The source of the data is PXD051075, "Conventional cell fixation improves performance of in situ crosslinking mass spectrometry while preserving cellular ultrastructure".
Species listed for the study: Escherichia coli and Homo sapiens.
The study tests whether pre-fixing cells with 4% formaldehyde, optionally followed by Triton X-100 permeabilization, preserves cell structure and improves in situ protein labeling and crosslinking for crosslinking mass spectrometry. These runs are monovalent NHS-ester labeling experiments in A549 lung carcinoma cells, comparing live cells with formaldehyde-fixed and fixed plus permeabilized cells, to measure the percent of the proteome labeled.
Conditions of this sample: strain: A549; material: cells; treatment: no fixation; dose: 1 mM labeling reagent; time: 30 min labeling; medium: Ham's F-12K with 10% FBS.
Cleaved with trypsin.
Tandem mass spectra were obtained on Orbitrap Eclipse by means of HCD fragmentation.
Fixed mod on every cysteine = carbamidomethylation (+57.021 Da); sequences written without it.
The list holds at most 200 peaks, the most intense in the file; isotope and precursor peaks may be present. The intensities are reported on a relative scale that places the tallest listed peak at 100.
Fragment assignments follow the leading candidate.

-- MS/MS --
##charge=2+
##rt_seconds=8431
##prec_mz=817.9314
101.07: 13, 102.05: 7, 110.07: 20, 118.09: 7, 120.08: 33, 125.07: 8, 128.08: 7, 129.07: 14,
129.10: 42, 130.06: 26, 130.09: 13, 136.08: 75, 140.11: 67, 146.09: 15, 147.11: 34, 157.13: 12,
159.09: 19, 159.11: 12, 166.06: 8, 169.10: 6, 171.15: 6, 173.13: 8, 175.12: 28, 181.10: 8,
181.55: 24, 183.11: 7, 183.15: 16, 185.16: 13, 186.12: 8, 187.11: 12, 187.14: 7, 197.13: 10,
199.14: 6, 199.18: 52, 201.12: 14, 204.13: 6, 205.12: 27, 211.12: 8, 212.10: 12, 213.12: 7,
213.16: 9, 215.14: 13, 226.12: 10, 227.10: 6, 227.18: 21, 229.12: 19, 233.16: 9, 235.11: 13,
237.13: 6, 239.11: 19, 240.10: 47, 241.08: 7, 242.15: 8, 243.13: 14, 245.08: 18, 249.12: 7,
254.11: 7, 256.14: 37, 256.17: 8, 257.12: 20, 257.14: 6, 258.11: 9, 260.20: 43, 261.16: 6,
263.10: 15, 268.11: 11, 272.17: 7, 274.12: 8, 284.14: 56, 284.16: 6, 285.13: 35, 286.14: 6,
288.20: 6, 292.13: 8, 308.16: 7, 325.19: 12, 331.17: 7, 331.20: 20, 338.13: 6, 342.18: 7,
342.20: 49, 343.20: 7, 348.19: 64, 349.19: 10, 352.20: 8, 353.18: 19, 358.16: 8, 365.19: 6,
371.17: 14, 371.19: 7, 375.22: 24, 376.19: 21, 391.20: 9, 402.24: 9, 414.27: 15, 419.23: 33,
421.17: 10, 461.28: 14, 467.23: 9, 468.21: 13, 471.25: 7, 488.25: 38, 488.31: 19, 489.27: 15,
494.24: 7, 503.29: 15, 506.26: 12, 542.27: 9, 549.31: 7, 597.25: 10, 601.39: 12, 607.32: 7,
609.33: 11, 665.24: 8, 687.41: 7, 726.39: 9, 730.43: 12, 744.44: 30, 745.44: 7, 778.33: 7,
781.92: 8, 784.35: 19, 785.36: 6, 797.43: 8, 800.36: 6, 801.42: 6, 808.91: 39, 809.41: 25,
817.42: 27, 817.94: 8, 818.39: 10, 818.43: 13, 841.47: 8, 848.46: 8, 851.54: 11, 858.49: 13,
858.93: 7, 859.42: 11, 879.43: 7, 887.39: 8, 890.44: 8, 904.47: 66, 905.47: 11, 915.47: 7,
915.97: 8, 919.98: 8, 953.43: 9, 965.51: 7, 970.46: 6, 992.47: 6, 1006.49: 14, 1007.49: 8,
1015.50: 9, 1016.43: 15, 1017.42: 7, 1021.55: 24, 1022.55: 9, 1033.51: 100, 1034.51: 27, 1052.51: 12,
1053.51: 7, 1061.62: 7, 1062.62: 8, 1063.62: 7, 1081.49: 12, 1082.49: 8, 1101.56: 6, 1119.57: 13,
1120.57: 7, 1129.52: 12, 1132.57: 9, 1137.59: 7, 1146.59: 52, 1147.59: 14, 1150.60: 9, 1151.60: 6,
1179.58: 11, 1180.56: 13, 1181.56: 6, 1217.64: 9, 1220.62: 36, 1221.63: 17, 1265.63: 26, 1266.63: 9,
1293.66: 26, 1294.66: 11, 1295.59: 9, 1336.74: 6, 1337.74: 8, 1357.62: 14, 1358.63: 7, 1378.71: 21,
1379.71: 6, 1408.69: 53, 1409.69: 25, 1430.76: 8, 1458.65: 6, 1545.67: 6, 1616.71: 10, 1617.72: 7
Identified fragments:
102.05	imm E
120.08	imm F
175.12	y1
199.18	a2
227.18	b2
288.20	y2
325.19	int(GK[+56.0262]T-H2O)
342.20	b3
343.20	int(GK[+56.0262]T)
376.19	int(IDF)
402.24	y3
461.28	a4
489.27	b4
503.29	y4
687.41	y5
744.44	y6
745.44	y6 M+1
904.47	y7
905.47	y7 M+1
1015.50	y8-H2O
1033.51	y8
1034.51	y8 M+1
1132.57	b9
1146.59	y9
1147.59	y9 M+1
1293.66	y10
1294.66	y10 M+1
1408.69	y11
1409.69	y11 M+1
Ranking: {"LIDFLECGK[+56.0262]TNLR": "90%"}
Modified residues: propionylation on K9 | Chemical formula: C72H119N19O22S | Error: -0.9 ppm | Intensity explained: 24% | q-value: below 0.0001 | Species: Homo sapiens | Order not fixed by the main ion series: none